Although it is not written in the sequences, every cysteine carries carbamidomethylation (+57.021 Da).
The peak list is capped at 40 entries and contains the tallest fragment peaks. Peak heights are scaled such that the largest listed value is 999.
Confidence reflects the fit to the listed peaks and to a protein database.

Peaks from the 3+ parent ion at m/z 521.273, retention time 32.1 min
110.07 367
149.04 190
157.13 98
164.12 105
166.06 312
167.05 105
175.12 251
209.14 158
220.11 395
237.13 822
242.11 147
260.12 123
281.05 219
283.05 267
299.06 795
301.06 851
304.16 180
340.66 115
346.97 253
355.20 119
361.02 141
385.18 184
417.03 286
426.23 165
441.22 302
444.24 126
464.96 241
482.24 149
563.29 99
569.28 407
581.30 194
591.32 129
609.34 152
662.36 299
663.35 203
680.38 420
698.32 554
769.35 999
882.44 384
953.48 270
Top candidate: VHSATLAIAEQHER
P(correct): 99%
Mods: none
Calculated mass: 1560.8009 Da
Explained intensity: 54%
Protein: Docking protein 6 (DOK6, Q6PKX4)
Residues: 223-236
Organism: Homo sapiens
Residues the ladder does not order: V1-H2, S3-L6
Peak assignments: 175.12 y1, 304.16 y2, 441.22 y3, 569.28 y4, 698.32 y5, 769.35 y6, 385.18 y6^2+, 882.44 y7, 953.48 y8, 237.13 b2, 609.34 b6, 680.38 b7, 340.66 y5-H2O^2+, 591.32 b6-H2O, 662.36 b7-H2O, 209.14 a2, 242.11 int(SAT-H2O), 260.12 int(SAT), 110.07 immonium H

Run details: The analysed material came from Homo sapiens. Enzyme used for proteolysis: trypsin. Precursors were fragmented using HCD.